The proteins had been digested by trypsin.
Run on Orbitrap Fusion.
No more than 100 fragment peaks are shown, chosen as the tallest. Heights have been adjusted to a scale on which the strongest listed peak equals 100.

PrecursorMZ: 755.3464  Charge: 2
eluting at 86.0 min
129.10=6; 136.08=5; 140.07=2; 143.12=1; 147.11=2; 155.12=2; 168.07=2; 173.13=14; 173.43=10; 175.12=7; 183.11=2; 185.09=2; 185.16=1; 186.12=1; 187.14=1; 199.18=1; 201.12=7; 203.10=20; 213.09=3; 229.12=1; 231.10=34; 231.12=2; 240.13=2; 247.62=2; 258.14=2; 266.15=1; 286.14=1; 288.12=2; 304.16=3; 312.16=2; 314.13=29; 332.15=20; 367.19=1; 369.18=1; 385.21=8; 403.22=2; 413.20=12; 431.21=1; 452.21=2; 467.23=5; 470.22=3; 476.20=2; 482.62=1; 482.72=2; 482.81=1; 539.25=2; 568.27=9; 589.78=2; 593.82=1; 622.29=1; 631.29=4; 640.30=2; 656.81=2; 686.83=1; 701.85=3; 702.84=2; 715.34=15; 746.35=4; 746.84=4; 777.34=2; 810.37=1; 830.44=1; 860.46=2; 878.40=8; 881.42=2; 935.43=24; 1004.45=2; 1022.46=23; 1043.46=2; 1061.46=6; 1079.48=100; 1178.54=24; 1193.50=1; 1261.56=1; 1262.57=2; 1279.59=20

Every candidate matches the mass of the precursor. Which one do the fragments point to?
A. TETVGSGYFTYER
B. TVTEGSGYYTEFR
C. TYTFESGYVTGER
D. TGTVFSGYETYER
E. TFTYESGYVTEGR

A
Number of matched b and y ions: 17 for A, 8 for B, 2 for C, 6 for D and 3 for E.

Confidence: 0.99
Peak assignments:
y9	1079.48
b2	231.10
b3-H2O	314.13
y10	1178.54
y7	935.43
y8	1022.46
a2	203.10
b3	332.15
y11	1279.59
y5	715.34
TV-CO internal	173.13
b4-H2O	413.20
y4	568.27
y6	878.40
TV internal	201.12
y1	175.12
y9-H2O	1061.46
y3	467.23
Imm-Y	136.08
precursor-NH3(2+)	746.84
precursor-H2O(2+)	746.35
y11-H2O(2+)	631.29
b2-H2O	213.09
y2	304.16
b5-H2O	470.22
TV-H2O internal	183.11
TVG internal	258.14
y10(2+)	589.78
y11-NH3	1262.57
a4	403.22
b8-H2O	777.34
b10	1043.46
y11(2+)	640.30
y8-H2O	1004.45
TVG-H2O internal	240.13
b4	431.21